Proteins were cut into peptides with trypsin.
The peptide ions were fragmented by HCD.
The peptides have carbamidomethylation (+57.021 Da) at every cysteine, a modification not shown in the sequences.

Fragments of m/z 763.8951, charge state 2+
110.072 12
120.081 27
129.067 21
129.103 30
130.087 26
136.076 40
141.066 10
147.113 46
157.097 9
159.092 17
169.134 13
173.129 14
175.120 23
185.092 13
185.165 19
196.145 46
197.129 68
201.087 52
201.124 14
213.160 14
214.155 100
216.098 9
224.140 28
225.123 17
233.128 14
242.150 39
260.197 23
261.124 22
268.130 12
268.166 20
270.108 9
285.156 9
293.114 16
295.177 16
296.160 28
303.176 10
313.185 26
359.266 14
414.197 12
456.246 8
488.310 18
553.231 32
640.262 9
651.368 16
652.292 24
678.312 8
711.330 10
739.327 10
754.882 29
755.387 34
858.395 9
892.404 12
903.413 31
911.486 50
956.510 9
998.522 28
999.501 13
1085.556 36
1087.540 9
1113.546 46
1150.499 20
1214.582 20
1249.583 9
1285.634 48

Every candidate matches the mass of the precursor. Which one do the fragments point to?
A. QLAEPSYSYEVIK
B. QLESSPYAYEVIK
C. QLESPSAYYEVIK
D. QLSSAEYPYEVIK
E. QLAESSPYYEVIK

Select E (QLAESSPYYEVIK). Matching b and y ions: 10 for A, 7 for B, 7 for C, 9 for D and 13 for E.

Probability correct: 99%
Fragment matches: 129.103 -> y1-H2O; 130.087 -> y1-NH3; 136.076 -> Imm-Y; 147.113 -> y1; 157.097 -> int(SP-CO); 185.092 -> int(SP); 185.165 -> int(VI-CO); 201.087 -> int(AE); 213.160 -> int(VI); 214.155 -> a2; 224.140 -> b2-H2O; 225.123 -> b2-NH3; 233.128 -> int(PY-CO); 242.150 -> b2; 260.197 -> y2; 261.124 -> int(PY); 293.114 -> int(YE); 295.177 -> b3-H2O; 296.160 -> b3-NH3; 313.185 -> b3; 359.266 -> y3; 456.246 -> y7++; 488.310 -> y4; 553.231 -> int(PYYE); 651.368 -> y5; 754.882 -> precursor-H2O++; 755.387 -> precursor-NH3++; 858.395 -> b8-H2O; 911.486 -> y7; 998.522 -> y8; 1085.556 -> y9; 1150.499 -> b10-H2O; 1214.582 -> y10; 1249.583 -> b11-H2O; 1285.634 -> y11